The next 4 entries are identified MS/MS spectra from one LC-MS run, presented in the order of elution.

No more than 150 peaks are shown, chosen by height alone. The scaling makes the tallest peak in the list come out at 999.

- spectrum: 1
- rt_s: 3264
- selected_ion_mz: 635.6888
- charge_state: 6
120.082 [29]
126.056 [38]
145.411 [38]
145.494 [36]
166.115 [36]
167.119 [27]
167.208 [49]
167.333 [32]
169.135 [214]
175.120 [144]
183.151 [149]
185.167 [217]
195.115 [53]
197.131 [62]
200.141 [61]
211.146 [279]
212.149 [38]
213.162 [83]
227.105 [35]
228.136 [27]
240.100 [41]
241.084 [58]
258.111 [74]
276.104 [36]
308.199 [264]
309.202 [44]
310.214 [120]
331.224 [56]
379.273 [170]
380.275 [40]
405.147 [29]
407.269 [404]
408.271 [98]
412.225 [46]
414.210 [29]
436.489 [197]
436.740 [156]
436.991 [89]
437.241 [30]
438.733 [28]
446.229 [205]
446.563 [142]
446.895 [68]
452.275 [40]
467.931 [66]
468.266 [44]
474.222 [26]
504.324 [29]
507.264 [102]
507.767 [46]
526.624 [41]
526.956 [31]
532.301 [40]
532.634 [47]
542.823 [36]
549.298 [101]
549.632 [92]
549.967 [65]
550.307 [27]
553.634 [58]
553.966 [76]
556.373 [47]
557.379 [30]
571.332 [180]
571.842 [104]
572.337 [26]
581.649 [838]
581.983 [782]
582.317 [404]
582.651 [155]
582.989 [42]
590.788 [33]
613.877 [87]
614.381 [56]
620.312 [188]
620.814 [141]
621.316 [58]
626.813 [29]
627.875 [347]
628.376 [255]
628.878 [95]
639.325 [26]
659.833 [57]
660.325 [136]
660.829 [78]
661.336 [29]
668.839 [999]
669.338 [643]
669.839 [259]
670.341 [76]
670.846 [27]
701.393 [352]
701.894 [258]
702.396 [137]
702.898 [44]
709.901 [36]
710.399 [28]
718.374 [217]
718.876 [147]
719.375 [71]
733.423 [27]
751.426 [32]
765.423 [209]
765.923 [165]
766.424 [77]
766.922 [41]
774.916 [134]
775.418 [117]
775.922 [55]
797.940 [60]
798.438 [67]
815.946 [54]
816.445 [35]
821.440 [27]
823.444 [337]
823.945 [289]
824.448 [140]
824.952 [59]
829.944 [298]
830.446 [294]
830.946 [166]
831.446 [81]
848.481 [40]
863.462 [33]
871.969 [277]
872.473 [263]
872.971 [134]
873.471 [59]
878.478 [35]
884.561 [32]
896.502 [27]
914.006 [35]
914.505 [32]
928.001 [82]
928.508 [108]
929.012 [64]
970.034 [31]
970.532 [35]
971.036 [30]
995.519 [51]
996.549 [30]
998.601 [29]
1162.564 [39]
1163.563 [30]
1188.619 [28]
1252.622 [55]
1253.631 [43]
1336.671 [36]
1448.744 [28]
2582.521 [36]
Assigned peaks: y11++ (668.839) | y15+++ (581.649) | y15+++ iso1 (581.983) | y11++ iso1 (669.338) | y15+++ iso2 (582.317) | b4 (407.269) | y14++ (823.444) | y14++ iso1 (823.945) | int(PL) (211.146) | y15++ (871.969) | int(PPL) (308.199) | y15++ iso1 (872.473) | y11++ iso2 (669.839) | a2 (185.167) | y12++ (718.374) | int(VP-CO) (169.135) | y11+++ (446.229) | y10++ (620.312) | a4 (379.273) | y15+++ iso3 (582.651) | int(PL-CO) (183.151) | y12++ iso1 (718.876) | y1 (175.120) | y11+++ iso1 (446.563) | y10++ iso1 (620.814) | y14++ iso2 (824.448) | y11-NH3++ (660.325) | y13++ (774.916) | y15++ iso2 (872.971) | b3 (310.214) | y13++ iso1 (775.418) | y8++ (507.264) | y14+++ (549.298) | b4 iso1 (408.271) | y14+++ iso1 (549.632) | b2 (213.162) | y11-NH3++ iso1 (660.829) | y11++ iso3 (670.341) | int(QE) (258.111) | y12++ iso2 (719.375) | y11+++ iso2 (446.895) | y14+++ iso2 (549.967) | int(VP) (197.131) | y15++ iso3 (873.471) | y14++ iso3 (824.952) | y10++ iso2 (621.316) | y11-H2O++ (659.833) | y2 (331.224) | y13++ iso2 (775.922) | int(PP) (195.115) | y8-H2O (995.519) | y8++ iso1 (507.767) | int(PPL) iso1 (309.202) | int(QE-H2O) (240.100) | a4 iso1 (380.275) | int(PL) iso1 (212.149) | y2++ (166.115) | y11 (1336.671) | int(M[Oxidation]Q) (276.104) | y17++ iso1 (970.532) | int(EP) (227.105) | y15-NH3++ (863.462) | y17++ (970.034) | y17++ iso2 (971.036) | y11-NH3++ iso2 (661.336) | int(M[Oxidation]QE) (405.147) | int(PPLVP) (504.324) | y7++ (438.733) | int(PP-CO) (167.119)
ID: LVPPLVPQRPAQGLM[Oxidation]QEPVPPLVPPEHSELSERR
ID confidence: 90%
Error: +11.4 ppm
Backbone bonds with an ion: 14 of 33
Taxon: Homo sapiens
Measured neutral mass: 3808.089 Da

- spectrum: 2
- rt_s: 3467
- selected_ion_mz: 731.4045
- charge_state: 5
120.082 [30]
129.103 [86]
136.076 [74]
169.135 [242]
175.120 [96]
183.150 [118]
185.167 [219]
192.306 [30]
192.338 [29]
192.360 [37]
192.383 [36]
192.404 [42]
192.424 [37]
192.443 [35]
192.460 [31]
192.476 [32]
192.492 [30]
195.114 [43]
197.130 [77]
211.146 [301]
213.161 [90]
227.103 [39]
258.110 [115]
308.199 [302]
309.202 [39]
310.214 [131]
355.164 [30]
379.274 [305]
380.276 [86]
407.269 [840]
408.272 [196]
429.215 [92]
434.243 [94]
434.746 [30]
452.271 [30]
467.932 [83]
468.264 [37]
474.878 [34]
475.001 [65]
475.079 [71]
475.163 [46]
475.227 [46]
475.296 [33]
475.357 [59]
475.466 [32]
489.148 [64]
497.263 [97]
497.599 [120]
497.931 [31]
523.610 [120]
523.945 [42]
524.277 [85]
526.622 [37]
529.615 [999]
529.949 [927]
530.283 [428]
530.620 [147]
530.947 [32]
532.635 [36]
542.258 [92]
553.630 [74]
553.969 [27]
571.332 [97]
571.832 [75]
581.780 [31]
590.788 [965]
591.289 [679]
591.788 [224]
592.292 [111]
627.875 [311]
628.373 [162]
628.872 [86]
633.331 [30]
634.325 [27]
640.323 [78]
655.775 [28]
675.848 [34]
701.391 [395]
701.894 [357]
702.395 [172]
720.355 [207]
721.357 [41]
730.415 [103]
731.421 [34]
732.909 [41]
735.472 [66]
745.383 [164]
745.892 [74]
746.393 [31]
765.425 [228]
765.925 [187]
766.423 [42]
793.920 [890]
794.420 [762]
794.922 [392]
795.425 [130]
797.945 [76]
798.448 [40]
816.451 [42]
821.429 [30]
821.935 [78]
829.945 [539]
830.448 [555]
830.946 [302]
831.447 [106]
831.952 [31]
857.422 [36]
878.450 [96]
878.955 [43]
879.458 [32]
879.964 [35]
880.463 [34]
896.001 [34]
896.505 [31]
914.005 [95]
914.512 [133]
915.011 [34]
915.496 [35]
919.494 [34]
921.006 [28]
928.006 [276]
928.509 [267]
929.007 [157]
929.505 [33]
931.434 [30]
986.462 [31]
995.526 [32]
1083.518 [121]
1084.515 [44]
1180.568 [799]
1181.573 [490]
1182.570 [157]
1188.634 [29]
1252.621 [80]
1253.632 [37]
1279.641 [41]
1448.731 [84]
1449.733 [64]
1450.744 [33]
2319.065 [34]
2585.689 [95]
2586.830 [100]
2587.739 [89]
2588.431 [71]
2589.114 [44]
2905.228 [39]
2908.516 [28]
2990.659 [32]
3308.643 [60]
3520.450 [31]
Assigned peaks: y14+++ (529.615) | y10++ (590.788) | y14+++ iso1 (529.949) | y14++ (793.920) | b4 (407.269) | y10 (1180.568) | y14++ iso1 (794.420) | y10++ iso1 (591.289) | y10 iso1 (1181.573) | y14+++ iso2 (530.283) | y14++ iso2 (794.922) | a4 (379.274) | int(PPL) (308.199) | int(PL) (211.146) | int(VP-CO) (169.135) | y10++ iso2 (591.788) | a2 (185.167) | y6 (720.355) | b4 iso1 (408.272) | y10 iso2 (1182.570) | y14+++ iso3 (530.620) | b3 (310.214) | y14++ iso3 (795.425) | y9 (1083.518) | y13+++ iso1 (497.599) | int(PL-CO) (183.150) | int(QE) (258.110) | y10++ iso3 (592.292) | y13+++ (497.263) | y1 (175.120) | parent++++ (914.005) | y7++ (429.215) | y9++ (542.258) | b2 (213.161) | a4 iso1 (380.276) | y11++ (640.323) | int(VP) (197.130) | y9 iso1 (1084.515) | int(PP) (195.114) | y11 (1279.641) | y6 iso1 (721.357) | int(PPL) iso1 (309.202) | int(EP) (227.103) | y7 (857.422) | y13+++ iso2 (497.931) | y10-H2O++ (581.780) | y8 (986.462) | int(QEP) (355.164) | y5 (633.331)
ID: LVPPLVPQRPAQGLM[Oxidation]QEPVPPLVPPEHSELSER
ID confidence: 90%
Error: +11.3 ppm
Backbone bonds with an ion: 13 of 32
Taxon: Homo sapiens
Measured neutral mass: 3651.986 Da

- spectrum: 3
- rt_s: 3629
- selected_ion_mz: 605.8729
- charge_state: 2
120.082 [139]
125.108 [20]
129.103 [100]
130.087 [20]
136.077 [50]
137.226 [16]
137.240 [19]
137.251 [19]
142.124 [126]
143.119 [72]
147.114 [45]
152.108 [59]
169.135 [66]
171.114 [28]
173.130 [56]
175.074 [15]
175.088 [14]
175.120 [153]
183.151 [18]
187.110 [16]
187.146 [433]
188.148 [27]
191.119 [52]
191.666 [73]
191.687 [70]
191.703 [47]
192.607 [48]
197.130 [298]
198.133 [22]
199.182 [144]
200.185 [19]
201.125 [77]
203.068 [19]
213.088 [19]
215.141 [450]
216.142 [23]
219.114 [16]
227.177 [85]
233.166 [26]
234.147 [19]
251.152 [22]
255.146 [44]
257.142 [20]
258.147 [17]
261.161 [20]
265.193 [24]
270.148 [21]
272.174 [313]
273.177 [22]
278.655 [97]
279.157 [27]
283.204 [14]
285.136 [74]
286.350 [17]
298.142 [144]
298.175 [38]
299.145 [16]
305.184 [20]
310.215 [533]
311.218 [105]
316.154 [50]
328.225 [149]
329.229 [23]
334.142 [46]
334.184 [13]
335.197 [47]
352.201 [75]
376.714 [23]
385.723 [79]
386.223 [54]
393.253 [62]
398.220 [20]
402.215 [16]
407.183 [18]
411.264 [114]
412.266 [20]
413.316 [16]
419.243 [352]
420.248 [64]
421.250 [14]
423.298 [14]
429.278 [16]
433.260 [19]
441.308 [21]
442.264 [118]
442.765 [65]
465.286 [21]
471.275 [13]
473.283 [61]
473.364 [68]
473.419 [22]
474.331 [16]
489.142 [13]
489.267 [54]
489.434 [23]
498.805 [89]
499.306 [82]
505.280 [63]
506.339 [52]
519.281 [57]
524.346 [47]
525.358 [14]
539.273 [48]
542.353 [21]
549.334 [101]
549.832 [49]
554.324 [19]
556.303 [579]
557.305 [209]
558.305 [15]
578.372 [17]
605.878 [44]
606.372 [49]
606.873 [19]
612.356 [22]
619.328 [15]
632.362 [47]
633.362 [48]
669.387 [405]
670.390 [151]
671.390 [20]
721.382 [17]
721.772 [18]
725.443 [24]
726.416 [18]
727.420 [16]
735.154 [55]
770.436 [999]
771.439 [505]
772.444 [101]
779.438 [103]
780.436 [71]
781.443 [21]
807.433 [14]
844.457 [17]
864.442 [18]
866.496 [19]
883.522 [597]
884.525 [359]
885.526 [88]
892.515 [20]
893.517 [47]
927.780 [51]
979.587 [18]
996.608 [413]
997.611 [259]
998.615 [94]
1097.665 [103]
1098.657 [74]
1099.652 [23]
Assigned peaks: y6 (770.436) | y7 (883.522) | y4 (556.303) | b3-H2O (310.215) | y6 iso1 (771.439) | b2 (215.141) | a2 (187.146) | y8 (996.608) | y5 (669.387) | y7 iso1 (884.525) | y3 (419.243) | y2 (272.174) | b2-H2O (197.130) | y8 iso1 (997.611) | y4 iso1 (557.305) | y1 (175.120) | y5 iso1 (670.390) | b3 (328.225) | int(LL-CO) (199.182) | immonium F (120.082) | y7++ (442.264) | b3-H2O iso1 (311.218) | y9 (1097.665) | y6 iso2 (772.444) | y9++ (549.334) | y8 iso2 (998.615) | y8++ (498.805) | y7 iso2 (885.526) | int(LL) (227.177) | y8++ iso1 (499.306) | y6++ (385.723) | int(TLH) (352.201) | int(HF) (285.136) | y7++ iso1 (442.765) | y3 iso1 (420.248) | y6++ iso1 (386.223) | y9++ iso1 (549.832) | y4-NH3 (539.273) | y5++ (335.197) | b5-H2O (524.346) | y2-NH3 (255.146) | a2 iso1 (188.148) | b2 iso1 (216.142) | y6-H2O++ (376.714) | b3 iso1 (329.229) | b2-H2O iso1 (198.133) | int(LH) (251.152) | y2 iso1 (273.177) | b5 (542.353) | b4 (441.308) | int(LTLH) (465.286) | y5 iso2 (671.390) | int(HF-CO) (257.142) | int(LHF) (398.220) | y7-NH3 (866.496) | int(LL-CO) iso1 (200.185) | y7-H2O++ (433.260) | y8-NH3 (979.587) | a4 (413.316) | y3-NH3 (402.215) | y4 iso2 (558.305) | b4-H2O (423.298) | y3 iso2 (421.250)
ID: LTLLTLHFPR
ID confidence: 99%
Error: +6.5 ppm
Backbone bonds with an ion: 9 of 9
Taxon: Homo sapiens
Measured neutral mass: 1209.731 Da
Probably mixed in: DSLIFLVDASK, 2+, precursor 604.34. Ions: y1 (147.114) | b2 (203.068) | y2 (234.147) | y3 (305.184) | b3 (316.154) | y5 (519.281) | y6 (632.362) | y7 (779.438) | y8 (892.515)

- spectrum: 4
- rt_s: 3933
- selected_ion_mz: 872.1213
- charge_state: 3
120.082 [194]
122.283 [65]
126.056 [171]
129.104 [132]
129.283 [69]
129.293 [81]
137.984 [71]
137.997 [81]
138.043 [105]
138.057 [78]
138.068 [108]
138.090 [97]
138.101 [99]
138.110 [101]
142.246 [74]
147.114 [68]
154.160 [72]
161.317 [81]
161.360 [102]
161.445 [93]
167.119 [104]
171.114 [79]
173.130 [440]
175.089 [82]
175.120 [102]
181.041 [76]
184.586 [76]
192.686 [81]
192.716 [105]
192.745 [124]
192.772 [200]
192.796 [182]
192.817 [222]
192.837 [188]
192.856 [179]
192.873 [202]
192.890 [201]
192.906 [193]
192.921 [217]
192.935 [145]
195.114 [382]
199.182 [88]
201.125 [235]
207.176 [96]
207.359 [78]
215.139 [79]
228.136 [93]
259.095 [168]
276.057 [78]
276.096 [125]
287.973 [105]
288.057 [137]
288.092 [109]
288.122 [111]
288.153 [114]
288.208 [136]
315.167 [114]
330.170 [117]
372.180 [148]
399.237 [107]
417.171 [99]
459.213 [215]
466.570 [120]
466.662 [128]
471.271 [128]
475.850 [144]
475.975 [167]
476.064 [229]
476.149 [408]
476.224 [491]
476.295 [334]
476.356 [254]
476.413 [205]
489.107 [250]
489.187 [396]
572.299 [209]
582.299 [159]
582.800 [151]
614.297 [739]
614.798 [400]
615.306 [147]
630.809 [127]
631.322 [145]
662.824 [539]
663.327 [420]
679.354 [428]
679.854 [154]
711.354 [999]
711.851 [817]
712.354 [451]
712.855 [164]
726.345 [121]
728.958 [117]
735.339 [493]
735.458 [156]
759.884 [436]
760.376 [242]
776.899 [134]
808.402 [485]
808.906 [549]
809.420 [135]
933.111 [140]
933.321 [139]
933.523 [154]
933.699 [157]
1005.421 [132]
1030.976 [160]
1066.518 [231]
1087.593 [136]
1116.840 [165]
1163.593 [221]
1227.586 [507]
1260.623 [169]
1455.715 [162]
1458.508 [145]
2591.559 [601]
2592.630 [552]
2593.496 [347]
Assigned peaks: y14++ (711.354) | y14++ iso1 (711.851) | y12++ (614.297) | y16++ iso1 (808.906) | y13++ (662.824) | y12 (1227.586) | y16++ (808.402) | y14++ iso2 (712.354) | a2 (173.130) | y15++ (759.884) | y14-CH4SO++ (679.354) | y13++ iso1 (663.327) | y12++ iso1 (614.798) | b2 (201.125) | y12-CH4SO (1163.593) | b4 (459.213) | b5 (572.299) | y14++ iso3 (712.855) | y6-H2O (582.299) | y14-CH4SO++ iso1 (679.854) | int(LEE) (372.180) | y12++ iso2 (615.306) | y5 (471.271) | b3 (330.170) | int(LNS) (315.167) | y1 (175.120)
ID: SLEEILNSIPPPPPPAM[Oxidation]TNEAGAPR
ID confidence: 90%
Error: +11.9 ppm
Backbone bonds with an ion: 11 of 24
Taxon: Homo sapiens
Measured neutral mass: 2613.342 Da

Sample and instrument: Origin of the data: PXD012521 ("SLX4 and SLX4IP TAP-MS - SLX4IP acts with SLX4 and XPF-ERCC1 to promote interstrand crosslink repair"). The biological material was derived from Homo sapiens. Tandem affinity purification–mass spectrometry was used to identify interaction partners of SLX4IP and SLX4 in interstrand crosslink repair. HEK293T cells stably expressed SFB-tagged SLX4IP (C-terminal tag) or SLX4 (N- or C-terminal tag), either untreated or treated with mitomycin C; one purification per condition. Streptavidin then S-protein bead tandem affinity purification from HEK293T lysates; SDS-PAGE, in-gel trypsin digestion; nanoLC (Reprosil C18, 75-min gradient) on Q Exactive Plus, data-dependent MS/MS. Recorded for this sample: strain: HEK293T; material: cells; treatment: mitomycin C; dose: 100 ng/ml; time: 24 h; extract: tandem affinity purification (streptavidin and S-protein beads). Cleaved with trypsin. Ions fragmented via HCD.